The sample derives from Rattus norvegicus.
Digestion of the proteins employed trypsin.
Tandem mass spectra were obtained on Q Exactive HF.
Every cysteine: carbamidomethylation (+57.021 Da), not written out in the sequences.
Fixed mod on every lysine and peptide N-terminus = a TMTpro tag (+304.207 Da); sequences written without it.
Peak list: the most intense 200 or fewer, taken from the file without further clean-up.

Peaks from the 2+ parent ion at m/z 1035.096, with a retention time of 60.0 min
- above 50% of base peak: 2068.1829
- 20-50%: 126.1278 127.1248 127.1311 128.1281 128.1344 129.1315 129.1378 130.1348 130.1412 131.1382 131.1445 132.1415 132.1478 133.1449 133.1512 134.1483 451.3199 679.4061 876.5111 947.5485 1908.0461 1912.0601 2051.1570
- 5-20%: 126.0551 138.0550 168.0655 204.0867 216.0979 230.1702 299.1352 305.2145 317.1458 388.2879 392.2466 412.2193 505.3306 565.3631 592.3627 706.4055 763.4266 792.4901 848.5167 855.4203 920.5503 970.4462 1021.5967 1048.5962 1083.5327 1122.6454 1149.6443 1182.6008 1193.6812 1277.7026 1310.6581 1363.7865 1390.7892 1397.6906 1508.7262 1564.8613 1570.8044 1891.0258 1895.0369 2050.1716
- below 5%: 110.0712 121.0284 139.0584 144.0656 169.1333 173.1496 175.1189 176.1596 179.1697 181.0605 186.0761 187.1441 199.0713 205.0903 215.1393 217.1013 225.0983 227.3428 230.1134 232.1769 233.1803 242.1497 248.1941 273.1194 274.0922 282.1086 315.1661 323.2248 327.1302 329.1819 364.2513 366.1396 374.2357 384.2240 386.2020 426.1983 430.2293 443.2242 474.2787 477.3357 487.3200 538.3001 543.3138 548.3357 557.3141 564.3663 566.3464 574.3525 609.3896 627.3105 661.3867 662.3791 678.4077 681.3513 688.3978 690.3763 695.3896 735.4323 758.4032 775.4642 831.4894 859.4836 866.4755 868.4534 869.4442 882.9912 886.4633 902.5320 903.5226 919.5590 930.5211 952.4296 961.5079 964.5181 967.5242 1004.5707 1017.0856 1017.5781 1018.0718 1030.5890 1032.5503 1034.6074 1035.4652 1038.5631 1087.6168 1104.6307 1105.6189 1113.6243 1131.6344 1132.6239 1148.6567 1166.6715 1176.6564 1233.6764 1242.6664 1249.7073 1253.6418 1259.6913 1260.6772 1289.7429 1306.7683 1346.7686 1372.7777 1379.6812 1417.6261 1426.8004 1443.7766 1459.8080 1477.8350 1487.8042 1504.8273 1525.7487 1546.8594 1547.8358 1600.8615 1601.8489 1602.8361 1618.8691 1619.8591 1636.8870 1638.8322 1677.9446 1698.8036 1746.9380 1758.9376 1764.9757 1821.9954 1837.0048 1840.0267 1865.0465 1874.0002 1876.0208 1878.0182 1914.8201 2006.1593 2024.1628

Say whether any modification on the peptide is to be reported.
No.

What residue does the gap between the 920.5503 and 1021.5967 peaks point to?
The peaks are 101.0464 apart, matching threonine (T) with residue mass 101.0477.

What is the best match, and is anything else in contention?
SISNGLATTQINNK
Est. probability: 0.99

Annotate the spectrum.
128.13 is reporter, 128.13 is reporter, 129.14 is reporter, 126.13 is reporter, 127.12 is reporter, 133.14 is reporter, 130.14 is reporter, 129.13 is reporter, 131.14 is reporter, 132.15 is reporter, 130.13 is reporter, 131.14 is reporter, 134.15 is reporter, 133.15 is reporter, 127.13 is reporter, 132.14 is reporter, 679.41 is y3, 451.32 is y1, 876.51 is b6, 947.55 is b7, 392.25 is b1, 792.49 is y4, 1122.65 is y7, 1193.68 is y8, 763.43 is b5, 1277.70 is b10, 1021.60 is y6, 1048.60 is b8, 565.36 is y2, 305.21 is intact tag, 505.33 is b2, 1390.79 is b11, 706.41 is b4, 920.55 is y5, 1363.79 is y10, 848.52 is a6, 592.36 is b3, 1149.64 is b9, 1564.86 is y12, 1504.83 is b12, 1131.63 is b9-H2O, 1004.57 is y6-NH3, 1259.69 is b10-H2O, 1618.87 is b13, 477.34 is a2, 1105.62 is y7-NH3, 903.52 is y5-NH3, 1477.84 is y11, 662.38 is y3-NH3, 678.41 is a4, 487.32 is b2-H2O, 1176.66 is y8-NH3, 1547.84 is y12-NH3, 1619.86 is b13 13C, 1249.71 is a10, 1459.81 is y11-H2O, 1677.94 is y13, 1260.68 is b10-NH3, 1030.59 is b8-H2O, 1306.77 is y9, 242.15 is int(QI), 930.52 is b7-NH3, 688.40 is b4-H2O, 919.56 is a7, 1346.77 is y10-NH3, 564.37 is a3, 859.48 is b6-NH3, 548.34 is y2-NH3, 1372.78 is b11-H2O, 735.43 is a5, 364.25 is a1, 1132.62 is b9-NH3, 775.46 is y4-NH3, 574.35 is b3-H2O, 1487.80 is b12-NH3, 1104.63 is y7-H2O, 315.17 is int(ISN), 230.11 is int(TQ), 1600.86 is b13-H2O, 1546.86 is y12-H2O, 1289.74 is y9-NH3

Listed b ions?
b1, b2, b3, b4, b5, b6, b7, b8, b9, b10, b11, b12 and b13.

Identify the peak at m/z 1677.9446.
m/z 1677.9446 corresponds to y13, i.e. the last 13 residues (ISNGLATTQINNK), charge 1+.

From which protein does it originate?
UDP-N-acetylglucosamine--peptide N-acetylglucosaminyltransferase 110 kDa subunit (Ogt, P56558), residues 793 to 806.

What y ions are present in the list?
y1, y2, y3, y4, y5, y6, y7, y8, y9, y10, y11, y12 and y13.